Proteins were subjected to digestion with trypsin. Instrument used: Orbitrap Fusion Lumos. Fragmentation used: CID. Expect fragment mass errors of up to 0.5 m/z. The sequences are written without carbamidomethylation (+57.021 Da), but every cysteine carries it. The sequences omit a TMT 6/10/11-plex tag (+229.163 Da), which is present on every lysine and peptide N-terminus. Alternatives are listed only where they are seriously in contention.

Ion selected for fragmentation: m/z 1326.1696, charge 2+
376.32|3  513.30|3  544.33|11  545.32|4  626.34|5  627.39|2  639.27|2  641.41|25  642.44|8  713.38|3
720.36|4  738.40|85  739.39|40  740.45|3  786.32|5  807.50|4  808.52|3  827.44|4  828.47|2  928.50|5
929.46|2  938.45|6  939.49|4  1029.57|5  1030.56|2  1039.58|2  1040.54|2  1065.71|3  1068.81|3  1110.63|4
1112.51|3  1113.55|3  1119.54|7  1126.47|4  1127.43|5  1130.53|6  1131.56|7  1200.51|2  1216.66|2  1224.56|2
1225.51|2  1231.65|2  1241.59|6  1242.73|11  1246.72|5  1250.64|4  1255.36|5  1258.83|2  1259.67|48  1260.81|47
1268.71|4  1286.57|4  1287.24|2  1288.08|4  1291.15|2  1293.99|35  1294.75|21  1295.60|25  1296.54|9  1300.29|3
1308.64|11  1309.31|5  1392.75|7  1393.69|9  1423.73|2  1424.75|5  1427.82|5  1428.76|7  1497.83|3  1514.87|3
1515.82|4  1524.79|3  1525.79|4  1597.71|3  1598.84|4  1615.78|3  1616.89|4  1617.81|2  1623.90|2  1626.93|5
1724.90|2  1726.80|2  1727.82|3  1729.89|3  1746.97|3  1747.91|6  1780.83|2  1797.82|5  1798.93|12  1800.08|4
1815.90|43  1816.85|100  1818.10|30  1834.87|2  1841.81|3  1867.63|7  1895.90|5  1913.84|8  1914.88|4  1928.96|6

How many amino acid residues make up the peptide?
A total of 21 residues.

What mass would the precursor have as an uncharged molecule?
2650.325 Da, obtained as 2 × (m/z − 1.00728).

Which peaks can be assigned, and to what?
376.32: y1, 513.30: b3, 544.33: y3, 545.32: y3+i, 626.34: b4, 627.39: b4+i, 641.41: y4, 642.44: y4+i, 713.38: b5, 720.36: y5-H2O, 738.40: y5, 739.39: y5+i, 807.50: y6-H3PO4, 827.44: b6, 828.47: b6+i, 928.50: b7, 929.46: b7+i, 938.45: y7-H3PO4, 939.49: y7-H3PO4+i, 1029.57: b8, 1030.56: b8+i, 1039.58: y8-H3PO4, 1112.51: b9-H2O, 1126.47: y9-H3PO4, 1130.53: b9, 1224.56: y9, 1225.51: y9+i, 1231.65: a10, 1241.59: b10-H2O, 1242.73: b10-NH3, 1259.67: b10, 1260.81: b10+i, 1295.60: y10, 1296.54: y10+i, 1392.75: y11, 1423.73: y12-H3PO4, 1427.82: b12, 1497.83: b13-NH3, 1514.87: b13, 1524.79: y13-H3PO4, 1597.71: b14-H2O, 1598.84: b14-NH3, 1615.78: b14, 1726.80: y15-H3PO4, 1727.82: y15-H3PO4+i, 1729.89: b15-NH3, 1746.97: b15, 1815.90: b16-H3PO4, 1895.90: b16-H2O, 1913.84: b16, 1914.88: b16+i

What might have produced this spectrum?
SPVLSNTTTEPASTMS(ph)PPPAK
Match probability: 0.99

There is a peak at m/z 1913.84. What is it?
The signal at m/z 1913.84 corresponds to b16, namely the first 16 residues (SPVLSNTTTEPASTMS), charge 1+.

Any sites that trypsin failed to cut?
None were missed.

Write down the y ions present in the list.
y1, y3, y4, y5, y9, y10 and y11.

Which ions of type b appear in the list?
b3, b4, b5, b6, b7, b8, b9, b10, b12, b13, b14, b15 and b16.